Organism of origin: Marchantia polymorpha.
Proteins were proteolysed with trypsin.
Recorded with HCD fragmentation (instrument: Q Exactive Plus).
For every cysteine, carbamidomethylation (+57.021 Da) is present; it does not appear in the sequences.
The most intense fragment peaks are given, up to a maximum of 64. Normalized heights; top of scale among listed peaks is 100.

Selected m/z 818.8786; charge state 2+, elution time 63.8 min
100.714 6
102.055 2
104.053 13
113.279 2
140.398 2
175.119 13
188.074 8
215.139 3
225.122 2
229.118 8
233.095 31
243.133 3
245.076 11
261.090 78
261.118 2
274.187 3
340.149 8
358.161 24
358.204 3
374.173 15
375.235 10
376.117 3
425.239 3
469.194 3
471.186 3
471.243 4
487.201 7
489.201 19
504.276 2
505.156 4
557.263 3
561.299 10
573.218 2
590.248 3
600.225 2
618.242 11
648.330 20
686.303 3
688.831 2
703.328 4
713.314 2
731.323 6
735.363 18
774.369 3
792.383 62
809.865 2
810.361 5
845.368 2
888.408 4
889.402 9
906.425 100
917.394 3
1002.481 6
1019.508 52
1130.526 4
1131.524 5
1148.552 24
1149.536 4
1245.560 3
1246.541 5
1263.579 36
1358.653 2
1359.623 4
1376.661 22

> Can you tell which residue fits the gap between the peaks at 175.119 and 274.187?
The match is valine (V): gap 99.068, residue mass 99.068.

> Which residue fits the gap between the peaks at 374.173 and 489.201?
The step is 115.028; aspartate (D) has residue mass 115.027 and matches it.

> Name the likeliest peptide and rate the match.
MELDELNGSSGETVR, 0.99

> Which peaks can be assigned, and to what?
906.425: y9 | 261.090: b2 | 792.383: y8 | 1019.508: y10 | 1263.579: y12 | 233.095: a2 | 1148.552: y11 | 358.161: internal-ELD | 1376.661: y13 | 648.330: y6 | 489.201: b4 | 735.363: y7 | 374.173: b3 | 104.053: Imm-M | 175.119: y1 | 618.242: b5 | 245.076: internal-DE | 561.299: y5 | 375.235: y3 | 889.402: y9-NH3 | 340.149: internal-ELD-H2O | 229.118: internal-LD | 487.201: internal-ELDE | 731.323: b6 | 1002.481: y10-NH3 | 1246.541: y12-NH3 | 1131.524: y11-NH3 | 810.361: parent-NH3^2 | 703.328: a6 | 888.408: y9-H2O | 471.243: internal-LDEL | 243.133: internal-EL | 215.139: internal-EL-CO | 471.186: b4-H2O | 590.248: a5 | 274.187: y2 | 774.369: y8-H2O | 358.204: y3-NH3 | 1245.560: y12-H2O | 845.368: b7 | 688.831: y13^2 | 1358.653: y13-H2O | 504.276: y4 | 809.865: parent-H2O^2 | 713.314: b6-H2O | 225.122: internal-EL-H2O | 102.055: Imm-E

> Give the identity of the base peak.
Ion y9 is the peak at m/z 906.425: the last 9 residues (NGSSGETVR), charge 1+.

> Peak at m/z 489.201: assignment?
m/z 489.201: b4, the first 4 residues (MELD), charge 1+.